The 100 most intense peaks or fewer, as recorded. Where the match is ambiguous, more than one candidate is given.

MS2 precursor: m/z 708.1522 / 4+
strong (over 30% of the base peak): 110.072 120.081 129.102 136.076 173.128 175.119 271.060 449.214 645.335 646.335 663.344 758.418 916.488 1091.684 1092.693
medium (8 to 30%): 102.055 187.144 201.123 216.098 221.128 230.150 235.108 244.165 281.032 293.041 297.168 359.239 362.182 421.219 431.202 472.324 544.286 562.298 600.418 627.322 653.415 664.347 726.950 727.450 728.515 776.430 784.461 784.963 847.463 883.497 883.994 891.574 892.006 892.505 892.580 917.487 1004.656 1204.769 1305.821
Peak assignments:
Imm-F 120.081
b6-H2O 645.335
b6 663.344
y1 175.119
Imm-H 110.072
y9 1091.684
b4 449.214
b9-H2O 916.488
internal SL-CO 173.128
b7-H2O 758.418
b6-H2O+i 646.335
y9+i 1092.693
Imm-Y 136.076
y7 891.574
b5 562.298
b8 847.463
internal NT 216.098
y6 728.515
b3 362.182
y5 600.418
y15-NH3^2+i 883.994
y13^2 784.461
b5-H2O 544.286
internal SL 201.123
y15-NH3^2 883.497
y10 1204.769
b9-H2O+i 917.487
b6+i 664.347
a4 421.219
b4-H2O 431.202
y15^2+i 892.505
y12^2 726.950
y15^2 892.006
y8 1004.656
b7 776.430
y7+i 892.580
y11 1305.821
y4 472.324
y13^2+i 784.963
y11^2 653.415
y12^2+i 727.450
y3 359.239
Peptide: (-17.03)-QLHSLTLASINTDFTLSLYKKLALR - 99%
Elemental formula: C130H213N33O37 | Error: -0.1 ppm | Backbone bonds with an ion: 19 of 24 | Neutral mass: 2828.580 Da

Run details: Sampled organism(s): Rattus norvegicus. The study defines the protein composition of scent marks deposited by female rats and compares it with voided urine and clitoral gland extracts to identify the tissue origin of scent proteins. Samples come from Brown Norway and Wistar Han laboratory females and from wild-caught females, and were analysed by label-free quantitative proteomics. Recorded for this sample: method: nanoLC-MS/MS, data-dependent acquisition, label-free. Digestion protease: trypsin.